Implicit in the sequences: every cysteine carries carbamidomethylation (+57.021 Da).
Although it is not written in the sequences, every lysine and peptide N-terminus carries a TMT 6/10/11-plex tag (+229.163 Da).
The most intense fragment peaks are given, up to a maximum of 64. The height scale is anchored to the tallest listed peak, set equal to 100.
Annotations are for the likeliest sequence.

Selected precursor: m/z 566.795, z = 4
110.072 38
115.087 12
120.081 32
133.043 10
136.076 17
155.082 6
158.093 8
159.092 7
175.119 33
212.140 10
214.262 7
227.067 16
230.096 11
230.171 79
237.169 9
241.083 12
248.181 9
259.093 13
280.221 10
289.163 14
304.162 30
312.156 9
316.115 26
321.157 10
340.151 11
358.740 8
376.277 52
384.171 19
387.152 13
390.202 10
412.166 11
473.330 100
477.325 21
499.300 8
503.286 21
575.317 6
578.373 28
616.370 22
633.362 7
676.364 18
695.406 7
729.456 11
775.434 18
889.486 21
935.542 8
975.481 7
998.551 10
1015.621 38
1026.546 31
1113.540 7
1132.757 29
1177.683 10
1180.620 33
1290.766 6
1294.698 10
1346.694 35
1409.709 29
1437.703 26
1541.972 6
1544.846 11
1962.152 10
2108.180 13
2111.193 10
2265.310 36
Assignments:
| m/z | ion |
|---|---|
| 376.277 | y1 +K |
| 473.330 | y2 +P |
| 237.169 | y2++ |
| 633.362 | y3 +C |
| 390.202 | b1 +C |
| 503.286 | b2 +L |
| 616.370 | b3 +L |
| 729.456 | b4 +L |
| 889.486 | b5 +C |
| 1026.546 | b6 +H |
| 1180.620 | b8 +PG |
| 1437.703 | b10 +PC |
| 998.551 | a6 |
| 1409.709 | a10 |
| 412.166 | internal PGPC |
| 110.072 | immonium H |
| 133.043 | immonium C(cam) |
| 230.171 | tag ion |
Candidate sequences:
1. CLLLCHPGPCPPCPK	confident
PTMs: only the fixed ones; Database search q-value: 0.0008; Protein match: NF-X1-type zinc finger protein NFXL1 (NFXL1, Q6ZNB6); Protein's organism: Homo sapiens; Order taken from the database: P7-G8, P9-C10

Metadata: The material is from Homo sapiens. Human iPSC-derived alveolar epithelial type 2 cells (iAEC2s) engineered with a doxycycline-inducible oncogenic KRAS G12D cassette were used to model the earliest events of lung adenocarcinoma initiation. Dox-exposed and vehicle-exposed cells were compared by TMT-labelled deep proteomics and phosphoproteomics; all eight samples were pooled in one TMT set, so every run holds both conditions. Digested with trypsin. The measurements were made on Q Exactive HF-X. The software merged each recognised isotope cluster into one peak at charge 1.